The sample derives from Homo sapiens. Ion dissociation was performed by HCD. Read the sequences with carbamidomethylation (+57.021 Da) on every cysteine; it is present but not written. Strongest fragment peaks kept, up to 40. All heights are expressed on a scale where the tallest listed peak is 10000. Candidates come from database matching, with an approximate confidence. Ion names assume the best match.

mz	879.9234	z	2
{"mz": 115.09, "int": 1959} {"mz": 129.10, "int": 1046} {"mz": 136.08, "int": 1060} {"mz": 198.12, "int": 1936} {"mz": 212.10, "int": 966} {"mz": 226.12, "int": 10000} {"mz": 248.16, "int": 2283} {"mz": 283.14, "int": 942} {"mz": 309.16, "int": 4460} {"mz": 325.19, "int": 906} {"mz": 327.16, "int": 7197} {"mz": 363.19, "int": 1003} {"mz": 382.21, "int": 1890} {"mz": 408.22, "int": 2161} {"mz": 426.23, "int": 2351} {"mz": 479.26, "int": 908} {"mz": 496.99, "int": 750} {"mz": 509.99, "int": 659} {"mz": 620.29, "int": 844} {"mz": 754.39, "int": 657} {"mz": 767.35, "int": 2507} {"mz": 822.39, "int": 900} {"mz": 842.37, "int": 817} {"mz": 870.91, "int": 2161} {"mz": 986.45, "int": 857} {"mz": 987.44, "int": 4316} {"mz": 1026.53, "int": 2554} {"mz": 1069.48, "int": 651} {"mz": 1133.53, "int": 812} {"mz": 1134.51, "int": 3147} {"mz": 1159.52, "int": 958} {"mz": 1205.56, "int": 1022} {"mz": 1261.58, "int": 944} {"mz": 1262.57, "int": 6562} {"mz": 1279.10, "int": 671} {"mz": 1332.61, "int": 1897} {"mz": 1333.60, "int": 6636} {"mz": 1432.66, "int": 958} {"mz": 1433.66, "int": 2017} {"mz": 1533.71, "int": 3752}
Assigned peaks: 129.10 (y1-H2O) | 136.08 (Imm-Y) | 198.12 (a2) | 226.12 (b2) | 248.16 (y2) | 309.16 (b3-H2O) | 327.16 (b3) | 363.19 (y3) | 408.22 (b4-H2O) | 426.23 (b4) | 479.26 (b5-H2O) | 620.29 (y5) | 754.39 (b8-H2O) | 767.35 (y6) | 822.39 (y15-H2O^2) | 870.91 (precursor-H2O^2) | 987.44 (y8) | 1134.51 (y9) | 1205.56 (y10) | 1262.57 (y11) | 1333.60 (y12) | 1432.66 (y13) | 1533.71 (y14)
Proposed peptide: PQTVAGAFGYFQQ[+0.9840]DTK
Conf.: possible
Competing matches: PQTVAGAFGYFQ[+0.9840]QDTK [possible]
Protein match: Lysophospholipid acyltransferase LPCAT4 (LPCAT4, Q643R3)
Protein positions: 369-384